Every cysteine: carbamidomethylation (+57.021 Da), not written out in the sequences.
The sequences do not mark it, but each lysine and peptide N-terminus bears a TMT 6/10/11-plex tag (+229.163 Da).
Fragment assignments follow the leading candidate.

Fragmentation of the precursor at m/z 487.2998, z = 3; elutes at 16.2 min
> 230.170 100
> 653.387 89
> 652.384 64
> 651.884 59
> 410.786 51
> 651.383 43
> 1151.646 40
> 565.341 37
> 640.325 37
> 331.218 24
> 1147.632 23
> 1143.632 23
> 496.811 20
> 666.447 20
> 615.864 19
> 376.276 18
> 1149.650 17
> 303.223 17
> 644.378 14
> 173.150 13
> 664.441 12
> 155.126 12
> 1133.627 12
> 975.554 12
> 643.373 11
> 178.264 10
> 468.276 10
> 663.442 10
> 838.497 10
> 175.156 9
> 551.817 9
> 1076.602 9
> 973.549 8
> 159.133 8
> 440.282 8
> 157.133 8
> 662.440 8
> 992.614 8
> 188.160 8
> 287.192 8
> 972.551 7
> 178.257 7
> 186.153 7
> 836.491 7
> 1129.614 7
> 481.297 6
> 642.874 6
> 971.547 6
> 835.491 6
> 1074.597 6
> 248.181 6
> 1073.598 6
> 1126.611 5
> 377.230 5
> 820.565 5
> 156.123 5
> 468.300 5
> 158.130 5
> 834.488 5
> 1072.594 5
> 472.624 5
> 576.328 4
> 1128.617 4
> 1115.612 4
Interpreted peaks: 230.170 (cleaved tag) | 410.786 (y3²⁺) | 565.341 (y6²⁺) | 640.325 (b4) | 331.218 (b1) | 496.811 (y5²⁺) | 376.276 (y1) | 303.223 (a1) | 468.276 (b2) | 440.282 (a2) | 992.614 (y5) | 481.297 (p-H2O³⁺) | 377.230 (y6³⁺) | 820.565 (y3) | 468.300 (y4²⁺)
Suggested sequence: THGDSKK
Match confidence: confident, 99%
Modified residues: only the fixed ones
Error: +0.9 ppm
Intensity explained: 33%
Backbone bonds with an ion: 5 of 6
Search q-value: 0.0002
Protein: Nucleolin (Ncl, A0A8C2QPD9)
Observed mass: 1458.878 Da
Residues the ladder does not order: S5-K6

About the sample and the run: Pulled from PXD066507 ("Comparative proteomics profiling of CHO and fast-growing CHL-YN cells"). Sample source (organism): Cricetulus griseus. Sample conditions: tmt channels: CHO-K1-IgG cells, CHL-YN-IgG cells, lung tissue (triplicates); fraction: 12. Protein digestion was performed with trypsin. Instrument: Orbitrap Fusion Lumos; fragmentation: HCD.